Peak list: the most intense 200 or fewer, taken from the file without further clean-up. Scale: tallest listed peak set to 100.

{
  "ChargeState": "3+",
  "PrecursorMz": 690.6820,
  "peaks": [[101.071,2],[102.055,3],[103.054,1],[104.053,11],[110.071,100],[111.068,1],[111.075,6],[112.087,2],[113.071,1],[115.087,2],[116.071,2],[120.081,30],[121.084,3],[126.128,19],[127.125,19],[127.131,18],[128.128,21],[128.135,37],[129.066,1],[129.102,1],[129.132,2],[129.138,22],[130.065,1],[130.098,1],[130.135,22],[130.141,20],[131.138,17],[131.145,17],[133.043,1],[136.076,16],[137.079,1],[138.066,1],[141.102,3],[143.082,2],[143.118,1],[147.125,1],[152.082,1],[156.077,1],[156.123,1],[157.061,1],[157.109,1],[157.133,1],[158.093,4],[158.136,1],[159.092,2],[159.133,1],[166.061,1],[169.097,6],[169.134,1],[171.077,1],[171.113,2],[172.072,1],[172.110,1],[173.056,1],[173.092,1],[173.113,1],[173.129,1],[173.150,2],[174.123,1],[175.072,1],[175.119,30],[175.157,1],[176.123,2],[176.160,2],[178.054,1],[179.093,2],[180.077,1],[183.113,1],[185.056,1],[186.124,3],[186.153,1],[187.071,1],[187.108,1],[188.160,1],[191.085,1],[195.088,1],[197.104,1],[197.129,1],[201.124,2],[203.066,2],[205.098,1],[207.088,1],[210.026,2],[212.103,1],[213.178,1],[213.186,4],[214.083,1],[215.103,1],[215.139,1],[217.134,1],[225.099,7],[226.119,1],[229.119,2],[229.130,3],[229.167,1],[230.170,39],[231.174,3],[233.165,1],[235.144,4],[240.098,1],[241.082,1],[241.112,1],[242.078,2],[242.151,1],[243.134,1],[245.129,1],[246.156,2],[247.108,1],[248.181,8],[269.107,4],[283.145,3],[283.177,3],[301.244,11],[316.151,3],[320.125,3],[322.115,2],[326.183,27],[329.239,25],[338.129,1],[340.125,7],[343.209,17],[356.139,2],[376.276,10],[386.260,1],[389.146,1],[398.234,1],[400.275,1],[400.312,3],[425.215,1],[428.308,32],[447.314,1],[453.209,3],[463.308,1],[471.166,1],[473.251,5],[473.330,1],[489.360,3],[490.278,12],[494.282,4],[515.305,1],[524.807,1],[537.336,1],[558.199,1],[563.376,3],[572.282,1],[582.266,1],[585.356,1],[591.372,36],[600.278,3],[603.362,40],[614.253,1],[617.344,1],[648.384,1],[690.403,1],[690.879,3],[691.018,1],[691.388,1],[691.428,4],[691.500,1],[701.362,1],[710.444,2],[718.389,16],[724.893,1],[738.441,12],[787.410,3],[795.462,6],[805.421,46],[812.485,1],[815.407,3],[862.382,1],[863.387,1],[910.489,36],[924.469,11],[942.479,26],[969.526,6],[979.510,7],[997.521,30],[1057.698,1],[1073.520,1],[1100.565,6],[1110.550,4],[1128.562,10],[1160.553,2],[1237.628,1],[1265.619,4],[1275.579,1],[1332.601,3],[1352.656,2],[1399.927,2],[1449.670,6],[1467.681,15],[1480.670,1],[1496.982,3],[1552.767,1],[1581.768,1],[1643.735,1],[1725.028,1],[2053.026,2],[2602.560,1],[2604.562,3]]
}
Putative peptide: (tmt)-VVYFGDSMHSDIFPAR, confident, 99%
Modified residues: a TMT 6/10/11-plex tag on the N-terminus; Formula: C92[13C]4H141N22[15N]O26S; Error: -0.1 ppm; Share of listed intensity explained: 86%; Backbone bonds with an ion: 15 of 15; Protein match: 5'-nucleotidase domain-containing protein 1 (NT5DC1, Q5TFE4); Protein's organism: Homo sapiens
Matched peaks:
104.053 imm(M)
110.071 imm(H)
111.075 imm(H) 13C
112.087 imm(R-NH3)
120.081 imm(F)
121.084 imm(F) 13C
126.128 reporter
127.125 reporter
127.131 reporter
128.128 reporter
128.135 reporter
129.132 reporter
129.138 reporter
130.135 reporter
130.141 reporter
131.138 reporter
131.145 reporter
136.076 imm(Y)
137.079 imm(Y) 13C
141.102 int. PA-CO
157.109 y1-H2O
158.093 y1-NH3
169.097 int. PA
172.110 y3^2
173.056 int. GD
175.072 int. DS-CO
175.119 y1
176.123 y1 13C
185.056 int. DS-H2O
197.104 int. HS-CO
201.124 int. DI-CO
203.066 int. DS
205.098 int. FG
207.088 int. HS-H2O
217.134 int. FP-CO
225.099 int. HS
229.119 int. DI
229.130 y2-NH3
230.170 cleaved tag
231.174 cleaved tag 13C
241.112 int. MH-CO
245.129 int. FP
246.156 y2
269.107 int. MH
301.244 a1
316.151 int. SDI
320.125 int. FGD
322.115 int. HSD-H2O
326.183 y3-NH3
329.239 b1
338.129 int. SMH-H2O
340.125 int. HSD
343.209 y3
356.139 int. SMH
400.312 a2
428.308 b2
453.209 int. HSDI
471.166 int. DSMH
473.251 y4-NH3
490.278 y4
563.376 a3
591.372 b3
603.362 y5
701.362 y6-NH3
710.444 a4
718.389 y6
738.441 b4
787.410 y7-H2O
795.462 b5
805.421 y7
910.489 b6
924.469 y8-H2O
942.479 y8
969.526 a7
979.510 b7-H2O
997.521 b7
1073.520 y9
1100.565 a8
1110.550 b8-H2O
1128.562 b8
1160.553 y10
1237.628 a9
1265.619 b9
1275.579 y11
1332.601 y12
1352.656 b10
1449.670 b11-H2O
1467.681 b11

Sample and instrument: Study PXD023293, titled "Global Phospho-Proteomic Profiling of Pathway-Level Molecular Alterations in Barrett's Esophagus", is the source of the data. Species of origin: Homo sapiens. Experimental condition: material: esophageal biopsy; multiplexed: Barrett's esophagus, paired adjacent normal and non-Barrett's control biopsies. For digestion, trypsin was used. Instrument used: Q Exactive HF-X. Charge deconvolution was applied to those fragments whose charge was readable.